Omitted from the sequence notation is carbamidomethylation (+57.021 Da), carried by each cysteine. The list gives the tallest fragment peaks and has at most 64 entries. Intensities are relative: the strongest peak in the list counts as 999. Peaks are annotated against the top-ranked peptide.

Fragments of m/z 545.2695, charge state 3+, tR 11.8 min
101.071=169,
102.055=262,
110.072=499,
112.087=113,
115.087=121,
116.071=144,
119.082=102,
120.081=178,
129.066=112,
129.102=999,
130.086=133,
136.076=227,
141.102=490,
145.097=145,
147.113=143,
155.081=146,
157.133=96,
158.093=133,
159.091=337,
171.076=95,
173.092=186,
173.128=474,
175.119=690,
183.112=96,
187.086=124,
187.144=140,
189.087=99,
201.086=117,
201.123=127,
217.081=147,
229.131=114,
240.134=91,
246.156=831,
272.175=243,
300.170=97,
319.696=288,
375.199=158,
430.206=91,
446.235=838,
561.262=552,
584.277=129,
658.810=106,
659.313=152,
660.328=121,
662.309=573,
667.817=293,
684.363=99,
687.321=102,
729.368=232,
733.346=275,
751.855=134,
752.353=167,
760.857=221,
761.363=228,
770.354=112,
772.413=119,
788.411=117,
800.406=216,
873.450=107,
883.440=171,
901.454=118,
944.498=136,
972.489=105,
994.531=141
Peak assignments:
- y1, 175.119
- y2, 246.156
- y3, 375.199
- y4, 446.235
- y5, 561.262
- y6, 662.309
- y7, 733.346
- y13 2+, 667.817
- y14 2+, 760.857
- b2, 300.170
- b6, 729.368
- b7, 800.406
- b8, 901.454
- b9, 972.489
- y1-NH3, 158.093
- y2-NH3, 229.131
- y13-H2O 2+, 658.810
- y14-H2O 2+, 751.855
- b8-H2O, 883.440
- a2, 272.175
- a7, 772.413
- a9, 944.498
- int(AT-CO), 145.097
- int(AT-H2O), 155.081
- int(AT), 173.092
- int(TD-CO), 189.087
- int(EA), 201.086
- int(TD), 217.081
- int(SRGE), 430.206
- E immonium, 102.055
- R-NH3 immonium, 112.087
- W immonium, 159.091
- y13-H2O 2+ iso1, 659.313
- y14-H2O 2+ iso1, 752.353
- y14 2+ iso1, 761.363
Best hit: LWSRGEATATDAEAR
Confidence in the match: secure, 99%
Other possibilities: none
Modified residues: none; Formula: C68H108N22O25; Mass error: +0.7 ppm; Cleavages seen: 11 of 14; From protein: Pericentrin (PCNT, O95613); Location: 1389-1403; Protein's organism: Homo sapiens; Measured neutral mass: 1632.787 Da

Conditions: Species sampled: Homo sapiens. The digest was prepared with trypsin. The peptide ions were fragmented by HCD.